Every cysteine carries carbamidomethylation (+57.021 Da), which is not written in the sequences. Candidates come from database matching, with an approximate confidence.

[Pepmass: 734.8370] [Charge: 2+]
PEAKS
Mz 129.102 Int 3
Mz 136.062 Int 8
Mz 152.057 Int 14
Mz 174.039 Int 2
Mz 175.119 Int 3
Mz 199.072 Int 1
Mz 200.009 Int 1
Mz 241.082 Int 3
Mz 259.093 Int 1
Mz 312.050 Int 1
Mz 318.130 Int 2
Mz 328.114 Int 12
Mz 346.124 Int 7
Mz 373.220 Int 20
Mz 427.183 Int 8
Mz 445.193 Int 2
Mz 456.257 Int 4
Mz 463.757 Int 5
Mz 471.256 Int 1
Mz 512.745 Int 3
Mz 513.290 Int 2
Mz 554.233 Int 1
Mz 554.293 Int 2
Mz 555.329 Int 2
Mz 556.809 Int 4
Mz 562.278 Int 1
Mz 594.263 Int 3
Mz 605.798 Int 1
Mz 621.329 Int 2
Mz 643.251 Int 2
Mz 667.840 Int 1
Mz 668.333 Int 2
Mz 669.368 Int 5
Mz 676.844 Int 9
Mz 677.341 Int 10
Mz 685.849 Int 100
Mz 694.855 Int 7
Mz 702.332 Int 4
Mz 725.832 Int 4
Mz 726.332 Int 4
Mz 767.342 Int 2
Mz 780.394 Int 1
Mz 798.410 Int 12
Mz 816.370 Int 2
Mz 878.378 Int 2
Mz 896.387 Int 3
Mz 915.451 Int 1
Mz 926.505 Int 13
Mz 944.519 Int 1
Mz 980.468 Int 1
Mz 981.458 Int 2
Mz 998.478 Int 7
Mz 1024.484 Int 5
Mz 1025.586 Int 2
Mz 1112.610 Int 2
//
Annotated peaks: 175.12 is y1 +R | 373.22 is y3 +PT | 554.23 is y4 +T(+79.97) | 767.34 is y6 +NV | 896.39 is y7 +E | 1024.48 is y8 +K | 512.75 is y8++ | 562.28 is y9++ +V | 605.80 is y10++ +S | 259.09 is b2 +(+42.01)-SE | 346.12 is b3 +S | 445.19 is b4 +V | 702.33 is b6 +KE | 816.37 is b7 +N | 456.26 is y4-H3PO4 | 555.33 is y5-H3PO4 | 669.37 is y6-H3PO4 | 798.41 is y7-H3PO4 | 878.38 is y7-H2O | 926.51 is y8-H3PO4 | 463.76 is y8-H3PO4++ | 513.29 is y9-H3PO4++ | 1112.61 is y10-H3PO4 | 556.81 is y10-H3PO4++ | 621.33 is y11-H3PO4++ | 241.08 is b2-H2O | 328.11 is b3-H2O | 427.18 is b4-H2O | 998.48 is b9-H3PO4 | 318.13 is a3 | 685.85 is precursor-H3PO4++ | 725.83 is precursor-H2O++ | 471.26 is internal VKEN | 726.33 is precursor-H2O++ isotope
Rank 1: (+42.01)-SESVKENVT(+79.97)PTR
Estimated probability: 0.99
Calculated mass: 1467.6607 Da
Mass error: -0.8 ppm
Bonds covered: 9 of 11
Order not shown by the fragments: S1-E2, P10-T11

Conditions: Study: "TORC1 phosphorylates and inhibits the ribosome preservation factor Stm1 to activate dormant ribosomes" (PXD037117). Species in the dataset: Saccharomyces cerevisiae and Homo sapiens. Conditions of this sample: extract: phosphopeptides (Fe(III)-IMAC enrichment). Spectrometer: Orbitrap Fusion Lumos.